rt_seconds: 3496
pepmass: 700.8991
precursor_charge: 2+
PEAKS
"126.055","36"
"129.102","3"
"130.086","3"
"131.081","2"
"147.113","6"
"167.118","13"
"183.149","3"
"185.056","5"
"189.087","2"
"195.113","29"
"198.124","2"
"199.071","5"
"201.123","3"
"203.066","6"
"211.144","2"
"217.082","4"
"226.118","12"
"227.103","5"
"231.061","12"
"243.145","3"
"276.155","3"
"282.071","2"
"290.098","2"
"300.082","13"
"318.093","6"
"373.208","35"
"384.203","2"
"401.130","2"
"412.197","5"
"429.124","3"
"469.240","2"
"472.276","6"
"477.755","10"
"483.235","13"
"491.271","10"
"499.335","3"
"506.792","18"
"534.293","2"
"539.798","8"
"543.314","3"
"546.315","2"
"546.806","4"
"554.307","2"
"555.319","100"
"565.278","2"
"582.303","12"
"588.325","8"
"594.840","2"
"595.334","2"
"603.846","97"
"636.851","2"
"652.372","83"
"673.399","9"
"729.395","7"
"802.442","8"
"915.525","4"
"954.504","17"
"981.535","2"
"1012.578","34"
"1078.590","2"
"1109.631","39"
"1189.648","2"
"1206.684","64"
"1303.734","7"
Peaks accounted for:
147.113	y1
499.335	y4
673.399	y6
802.442	y7
915.525	y8
1012.578	y9
506.792	y9 2+
1109.631	y10
555.319	y10 2+
1206.684	y11
603.846	y11 2+
1303.734	y12
652.372	y12 2+
195.113	b2
129.102	y1-H2O
130.086	y1-NH3
546.315	y10-H2O 2+
546.806	y10-NH3 2+
1189.648	y11-NH3
594.840	y11-H2O 2+
595.334	y11-NH3 2+
167.118	a2
183.149	int(PL-CO)
189.087	int(ES-CO)
199.071	int(ES-H2O)
211.144	int(PL)
217.082	int(ES)
534.293	int(PPPLE)
Possible peptides:
1. PPPPPLESSPRVK [99%]
Mods: none
Molecular formula: C64H105N17O18
Monoisotopic mass: 1399.7823 Da
Precursor mass error: +0.9 ppm
Matched intensity: 68%
Cleavages seen: 9 of 12
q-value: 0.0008
Peptide ends: one end was not made by the enzyme

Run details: The proteins were cleaved with trypsin. The spectra come from Orbitrap Exploris 480, and fragmentation was by HCD.